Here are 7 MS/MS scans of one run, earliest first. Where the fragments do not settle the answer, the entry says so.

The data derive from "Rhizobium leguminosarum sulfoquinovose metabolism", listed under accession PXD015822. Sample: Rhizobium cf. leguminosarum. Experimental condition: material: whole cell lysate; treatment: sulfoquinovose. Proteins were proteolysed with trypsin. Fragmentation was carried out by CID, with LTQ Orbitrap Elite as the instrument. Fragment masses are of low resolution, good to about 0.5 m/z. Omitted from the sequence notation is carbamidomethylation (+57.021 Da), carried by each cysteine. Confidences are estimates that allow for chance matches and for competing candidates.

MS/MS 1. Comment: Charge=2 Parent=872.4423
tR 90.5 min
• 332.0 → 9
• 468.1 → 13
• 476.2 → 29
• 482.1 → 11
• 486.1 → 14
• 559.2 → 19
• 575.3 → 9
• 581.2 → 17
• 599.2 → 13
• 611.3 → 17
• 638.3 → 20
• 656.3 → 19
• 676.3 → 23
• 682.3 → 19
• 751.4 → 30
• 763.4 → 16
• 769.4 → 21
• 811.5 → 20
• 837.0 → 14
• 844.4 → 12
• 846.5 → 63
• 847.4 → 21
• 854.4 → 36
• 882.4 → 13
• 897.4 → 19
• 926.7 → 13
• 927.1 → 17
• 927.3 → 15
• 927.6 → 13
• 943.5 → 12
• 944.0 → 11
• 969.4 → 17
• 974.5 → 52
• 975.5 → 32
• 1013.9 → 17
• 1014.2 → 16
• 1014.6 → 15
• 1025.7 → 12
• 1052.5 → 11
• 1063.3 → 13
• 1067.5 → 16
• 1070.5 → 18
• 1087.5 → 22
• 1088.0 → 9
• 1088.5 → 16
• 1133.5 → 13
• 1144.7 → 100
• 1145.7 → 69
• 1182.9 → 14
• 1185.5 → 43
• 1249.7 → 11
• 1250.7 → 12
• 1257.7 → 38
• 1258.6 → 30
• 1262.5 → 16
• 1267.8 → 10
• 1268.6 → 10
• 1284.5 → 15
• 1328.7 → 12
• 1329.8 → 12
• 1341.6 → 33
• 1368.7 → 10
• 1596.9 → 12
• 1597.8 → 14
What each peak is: 482.1 is y_4, 559.2 is b_6, 611.3 is y_5, 656.3 is b_7-H2O, 682.3 is y_6, 763.4 is y_15^2, 837.0 is y_16^2, 844.4 is b_9-H2O, 882.4 is y_8, 969.4 is y_9, 1052.5 is y_10-H2O, 1070.5 is y_10, 1133.5 is b_12, 1185.5 is y_11, 1262.5 is b_13, 1284.5 is y_12, 1341.6 is y_13, 1597.8 is b_16
Peptide: AFLAGVN[Deamidated]TSSLAETFSK
Certainty: 95%
Modifications: deamidation on N7; Elemental formula: C78H122N18O27; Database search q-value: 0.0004

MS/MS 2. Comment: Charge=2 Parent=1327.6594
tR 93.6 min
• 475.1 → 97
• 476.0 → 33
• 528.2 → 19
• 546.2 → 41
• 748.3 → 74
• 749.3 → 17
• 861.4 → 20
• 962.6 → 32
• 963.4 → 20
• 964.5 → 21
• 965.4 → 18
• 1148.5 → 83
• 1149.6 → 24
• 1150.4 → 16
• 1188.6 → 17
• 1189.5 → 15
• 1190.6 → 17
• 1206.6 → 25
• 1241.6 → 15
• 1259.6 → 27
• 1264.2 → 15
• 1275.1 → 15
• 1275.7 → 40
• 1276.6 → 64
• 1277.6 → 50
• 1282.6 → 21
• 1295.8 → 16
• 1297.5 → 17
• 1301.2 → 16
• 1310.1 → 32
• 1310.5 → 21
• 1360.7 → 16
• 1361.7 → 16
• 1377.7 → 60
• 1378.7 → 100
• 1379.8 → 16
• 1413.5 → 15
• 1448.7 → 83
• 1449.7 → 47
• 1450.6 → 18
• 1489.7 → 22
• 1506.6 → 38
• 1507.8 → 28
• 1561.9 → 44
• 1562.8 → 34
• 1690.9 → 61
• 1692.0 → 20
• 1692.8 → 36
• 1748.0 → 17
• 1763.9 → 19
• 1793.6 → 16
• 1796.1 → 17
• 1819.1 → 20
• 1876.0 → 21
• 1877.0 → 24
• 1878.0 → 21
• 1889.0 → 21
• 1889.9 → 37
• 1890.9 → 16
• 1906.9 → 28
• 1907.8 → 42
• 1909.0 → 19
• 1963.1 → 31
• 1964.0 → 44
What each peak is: 475.1 is y_5, 476.0 is y_5 iso1, 528.2 is y_6-H2O, 546.2 is y_6, 748.3 is y_8, 749.3 is y_8 iso1, 861.4 is y_9, 962.6 is y_10, 964.5 is b_10, 1148.5 is y_11, 1149.6 is y_11 iso1, 1188.6 is b_12-H2O, 1206.6 is b_12, 1259.6 is b_13-H2O or y_12-NH3, 1276.6 is y_12, 1360.7 is b_14-H2O or y_13-NH3, 1377.7 is y_13, 1378.7 is b_14, 1379.8 is b_14 iso1, 1448.7 is y_14, 1449.7 is y_14 iso1, 1489.7 is b_15-NH3, 1506.6 is b_15, 1507.8 is b_15 iso1, 1561.9 is y_15, 1562.8 is y_15 iso1, 1690.9 is y_16, 1692.0 is y_16 iso1, 1692.8 is b_16, 1793.6 is b_17, 1819.1 is y_17, 1876.0 is y_18, 1877.0 is y_18 iso1, 1889.0 is b_18-H2O, 1889.9 is b_18-NH3, 1890.9 is b_18-NH3 iso1, 1906.9 is b_18, 1963.1 is y_19, 1964.0 is y_19 iso1
Peptide: VGTYASLSGQELATQWTIMAAPGSSK
Certainty: 99%
Modifications: none; Elemental formula: C116H184N30O39S; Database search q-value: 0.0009

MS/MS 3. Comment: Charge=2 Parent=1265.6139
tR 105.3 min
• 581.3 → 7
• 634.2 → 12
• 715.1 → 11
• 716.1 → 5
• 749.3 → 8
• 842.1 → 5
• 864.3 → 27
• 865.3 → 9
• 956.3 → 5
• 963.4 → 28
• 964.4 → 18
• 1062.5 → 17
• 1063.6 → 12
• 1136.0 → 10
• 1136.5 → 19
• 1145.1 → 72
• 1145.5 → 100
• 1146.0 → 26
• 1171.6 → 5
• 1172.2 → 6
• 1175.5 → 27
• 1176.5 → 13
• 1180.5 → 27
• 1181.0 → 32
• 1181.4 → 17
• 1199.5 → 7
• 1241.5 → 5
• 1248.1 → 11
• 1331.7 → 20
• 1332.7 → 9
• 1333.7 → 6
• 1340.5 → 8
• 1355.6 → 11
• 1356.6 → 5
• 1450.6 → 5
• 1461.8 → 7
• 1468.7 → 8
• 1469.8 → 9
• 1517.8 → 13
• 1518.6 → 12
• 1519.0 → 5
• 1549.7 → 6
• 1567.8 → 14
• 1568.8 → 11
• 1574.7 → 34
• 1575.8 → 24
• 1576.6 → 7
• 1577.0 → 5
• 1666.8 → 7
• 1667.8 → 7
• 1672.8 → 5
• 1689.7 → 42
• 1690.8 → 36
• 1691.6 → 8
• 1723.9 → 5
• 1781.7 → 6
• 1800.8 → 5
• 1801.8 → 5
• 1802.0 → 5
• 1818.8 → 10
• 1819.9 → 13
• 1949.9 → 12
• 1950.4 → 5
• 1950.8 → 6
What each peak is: 581.3 is b_6, 634.2 is y_6, 749.3 is y_7, 864.3 is y_8, 865.3 is y_8 iso1, 956.3 is b_9, 963.4 is y_9, 964.4 is y_9 iso1, 1062.5 is y_10, 1063.6 is y_10 iso1, 1136.0 is y_22-H2O^2, 1145.5 is y_22^2, 1175.5 is y_11, 1176.5 is y_11 iso1, 1181.0 is y_23^2, 1199.5 is b_12, 1331.7 is y_13, 1332.7 is y_13 iso1, 1355.6 is b_14, 1356.6 is b_14 iso1, 1450.6 is b_15-H2O, 1468.7 is b_15, 1469.8 is b_15 iso1, 1517.8 is y_15, 1518.6 is y_15 iso1, 1549.7 is b_16-H2O, 1567.8 is b_16, 1568.8 is b_16 iso1, 1574.7 is y_16, 1575.8 is y_16 iso1, 1666.8 is b_17, 1667.8 is b_17 iso1, 1672.8 is y_17-NH3, 1689.7 is y_17, 1690.8 is y_17 iso1, 1781.7 is b_18, 1800.8 is y_18-H2O, 1818.8 is y_18, 1819.9 is y_18 iso1, 1949.9 is y_19
Peptide: GIAPELMEN[Deamidated]GGEGVLVVDDLTDTGK
Certainty: 95%
Modifications: deamidation on N9; Elemental formula: C107H176N26O42S; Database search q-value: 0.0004

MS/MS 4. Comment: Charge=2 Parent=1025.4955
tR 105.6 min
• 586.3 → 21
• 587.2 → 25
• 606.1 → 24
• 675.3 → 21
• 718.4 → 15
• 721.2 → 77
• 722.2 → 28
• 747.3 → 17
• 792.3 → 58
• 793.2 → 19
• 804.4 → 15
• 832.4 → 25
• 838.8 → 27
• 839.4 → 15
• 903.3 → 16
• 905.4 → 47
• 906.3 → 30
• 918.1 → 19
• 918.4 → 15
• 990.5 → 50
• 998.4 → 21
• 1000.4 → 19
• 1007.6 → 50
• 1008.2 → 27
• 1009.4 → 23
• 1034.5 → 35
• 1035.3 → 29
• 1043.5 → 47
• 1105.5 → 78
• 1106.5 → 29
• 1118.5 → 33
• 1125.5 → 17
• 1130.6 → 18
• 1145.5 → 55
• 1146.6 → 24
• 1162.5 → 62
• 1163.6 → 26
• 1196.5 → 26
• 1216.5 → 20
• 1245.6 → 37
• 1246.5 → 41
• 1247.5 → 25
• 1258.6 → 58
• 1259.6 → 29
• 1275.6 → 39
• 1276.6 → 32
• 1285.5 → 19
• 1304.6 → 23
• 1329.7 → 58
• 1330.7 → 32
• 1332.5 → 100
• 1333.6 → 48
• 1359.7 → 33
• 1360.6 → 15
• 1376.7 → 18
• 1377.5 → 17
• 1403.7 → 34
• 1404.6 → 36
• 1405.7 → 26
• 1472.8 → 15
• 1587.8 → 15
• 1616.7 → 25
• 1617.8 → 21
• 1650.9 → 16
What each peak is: 606.1 is y_6, 718.4 is b_7, 721.2 is y_7, 722.2 is y_7 iso1, 747.3 is a_8, 792.3 is y_8, 793.2 is y_8 iso1, 804.4 is a_9, 832.4 is b_9, 905.4 is y_9, 906.3 is y_9 iso1, 998.4 is b_11-H2O, 1034.5 is y_10, 1105.5 is y_11, 1106.5 is y_11 iso1, 1145.5 is b_12, 1146.6 is b_12 iso1, 1258.6 is b_13, 1259.6 is b_13 iso1, 1275.6 is y_13, 1276.6 is y_13 iso1, 1329.7 is b_14, 1330.7 is b_14 iso1, 1332.5 is y_14, 1333.6 is y_14 iso1, 1403.7 is y_15, 1404.6 is y_15 iso1, 1587.8 is y_17, 1616.7 is b_17, 1617.8 is b_17 iso1
Peptide: YAIDALAGGLAELAN[Deamidated]GDMAGR
Certainty: 95%
Modifications: deamidation on N15; Elemental formula: C87H140N24O31S; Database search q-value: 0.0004

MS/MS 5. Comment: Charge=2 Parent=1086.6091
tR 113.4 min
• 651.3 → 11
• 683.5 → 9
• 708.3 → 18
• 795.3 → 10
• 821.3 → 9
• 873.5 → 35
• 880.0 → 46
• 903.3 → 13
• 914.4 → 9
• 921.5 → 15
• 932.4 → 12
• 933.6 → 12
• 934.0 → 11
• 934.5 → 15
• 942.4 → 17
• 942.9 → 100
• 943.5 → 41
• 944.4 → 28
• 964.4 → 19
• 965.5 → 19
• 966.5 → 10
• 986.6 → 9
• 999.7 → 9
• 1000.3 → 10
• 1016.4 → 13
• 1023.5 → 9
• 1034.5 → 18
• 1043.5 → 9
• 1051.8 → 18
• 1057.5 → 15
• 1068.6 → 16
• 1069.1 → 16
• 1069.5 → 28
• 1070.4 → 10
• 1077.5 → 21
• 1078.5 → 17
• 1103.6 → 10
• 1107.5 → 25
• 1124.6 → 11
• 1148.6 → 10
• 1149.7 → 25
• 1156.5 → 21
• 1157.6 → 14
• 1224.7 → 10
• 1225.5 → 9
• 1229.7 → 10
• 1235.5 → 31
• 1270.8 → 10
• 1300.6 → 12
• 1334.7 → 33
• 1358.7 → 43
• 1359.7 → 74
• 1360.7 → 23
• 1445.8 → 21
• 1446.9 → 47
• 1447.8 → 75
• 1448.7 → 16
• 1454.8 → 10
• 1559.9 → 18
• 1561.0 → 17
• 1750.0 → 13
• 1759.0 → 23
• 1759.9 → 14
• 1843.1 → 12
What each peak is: 683.5 is b_7, 873.5 is y_9, 914.4 is a_10, 942.4 is b_10, 943.5 is y_10-NH3, 944.4 is y_10-NH3 iso1, 1229.7 is y_12, 1559.9 is y_16, 1561.0 is y_16 iso1
Peptide: AAAIREAAGMLRSGDTLIVAGK picked at isotope +1
Certainty: 40%
Competing matches: GLWGPATIAGVLHPSLDRVGR [5%]
Another sequence also explains some of the peaks.

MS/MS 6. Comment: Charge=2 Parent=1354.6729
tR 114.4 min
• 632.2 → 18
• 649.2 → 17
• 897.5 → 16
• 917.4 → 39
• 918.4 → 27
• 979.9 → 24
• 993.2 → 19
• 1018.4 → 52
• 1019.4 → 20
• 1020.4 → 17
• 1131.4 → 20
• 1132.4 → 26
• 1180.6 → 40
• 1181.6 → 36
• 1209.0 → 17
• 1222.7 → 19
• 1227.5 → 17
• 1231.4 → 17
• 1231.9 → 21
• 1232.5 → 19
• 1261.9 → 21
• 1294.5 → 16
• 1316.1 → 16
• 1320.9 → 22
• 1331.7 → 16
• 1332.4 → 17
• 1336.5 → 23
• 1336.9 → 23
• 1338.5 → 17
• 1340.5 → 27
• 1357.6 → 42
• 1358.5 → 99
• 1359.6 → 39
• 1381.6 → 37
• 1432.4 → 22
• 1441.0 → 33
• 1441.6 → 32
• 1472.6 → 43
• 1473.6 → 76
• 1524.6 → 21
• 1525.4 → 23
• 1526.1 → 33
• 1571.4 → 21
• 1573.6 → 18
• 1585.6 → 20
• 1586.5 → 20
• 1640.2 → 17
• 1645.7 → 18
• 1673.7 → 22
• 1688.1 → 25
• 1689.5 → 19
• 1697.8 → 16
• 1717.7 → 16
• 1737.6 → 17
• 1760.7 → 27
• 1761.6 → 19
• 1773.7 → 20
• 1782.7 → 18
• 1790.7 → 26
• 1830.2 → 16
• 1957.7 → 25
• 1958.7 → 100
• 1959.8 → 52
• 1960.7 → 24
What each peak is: 632.2 is y_5, 917.4 is y_8, 918.4 is y_8 iso1, 1018.4 is y_9, 1019.4 is y_9 iso1, 1131.4 is y_10, 1231.9 is y_22^2, 1357.6 is y_12, 1472.6 is y_13, 1585.6 is y_14, 1586.5 is y_14 iso1
Peptide: IMLFDEPTSSLDPELTGEVLNVMR picked at isotope +2
Certainty: 85%
Modifications: none; Elemental formula: C118H192N28O40S2; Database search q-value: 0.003

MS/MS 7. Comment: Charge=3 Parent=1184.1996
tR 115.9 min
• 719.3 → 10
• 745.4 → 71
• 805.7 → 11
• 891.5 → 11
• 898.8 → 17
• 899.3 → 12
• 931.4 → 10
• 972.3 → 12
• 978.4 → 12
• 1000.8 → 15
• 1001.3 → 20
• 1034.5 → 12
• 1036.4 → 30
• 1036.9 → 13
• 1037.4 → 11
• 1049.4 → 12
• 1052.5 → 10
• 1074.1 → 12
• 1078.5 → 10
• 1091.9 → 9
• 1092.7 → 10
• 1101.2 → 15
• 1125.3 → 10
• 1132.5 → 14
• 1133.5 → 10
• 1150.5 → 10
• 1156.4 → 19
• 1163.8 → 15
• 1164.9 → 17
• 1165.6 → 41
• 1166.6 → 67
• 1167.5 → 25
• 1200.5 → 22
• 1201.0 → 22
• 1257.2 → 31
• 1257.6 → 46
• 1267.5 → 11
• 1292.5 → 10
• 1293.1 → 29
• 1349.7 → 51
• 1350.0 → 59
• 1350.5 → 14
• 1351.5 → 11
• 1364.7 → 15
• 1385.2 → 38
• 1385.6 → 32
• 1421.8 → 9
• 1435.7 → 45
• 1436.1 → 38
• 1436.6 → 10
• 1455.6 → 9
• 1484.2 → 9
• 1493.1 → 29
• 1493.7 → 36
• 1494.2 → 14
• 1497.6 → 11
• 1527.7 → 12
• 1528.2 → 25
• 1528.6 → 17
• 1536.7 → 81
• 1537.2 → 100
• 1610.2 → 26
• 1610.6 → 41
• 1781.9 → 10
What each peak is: 891.5 is y_9, 898.8 is y_17^2, 972.3 is y_18^2, 978.4 is y_10, 1001.3 is y_19^2, 1036.4 is y_20^2, 1049.4 is y_11, 1074.1 is y_31^3, 1101.2 is y_21^2, 1132.5 is b_12-H2O, 1133.5 is b_12-H2O iso1, 1150.5 is b_12, 1164.9 is y_22^2 or y_34^3, 1201.0 is y_23^2, 1257.6 is y_24^2, 1267.5 is y_13, 1292.5 is y_25^2, 1349.7 is b_14 or y_26^2, 1385.2 is y_27^2, 1421.8 is b_29-H2O^2, 1435.7 is y_28^2, 1493.1 is y_29^2, 1497.6 is y_15, 1537.2 is y_30^2, 1610.2 is y_31^2, 1610.6 is y_16
Peptide: GTATFSDTANALAQEAGFWLDDAFASGGSAGYDHK picked at isotope +1
Certainty: 95%
Modifications: none; Elemental formula: C156H221N41O55; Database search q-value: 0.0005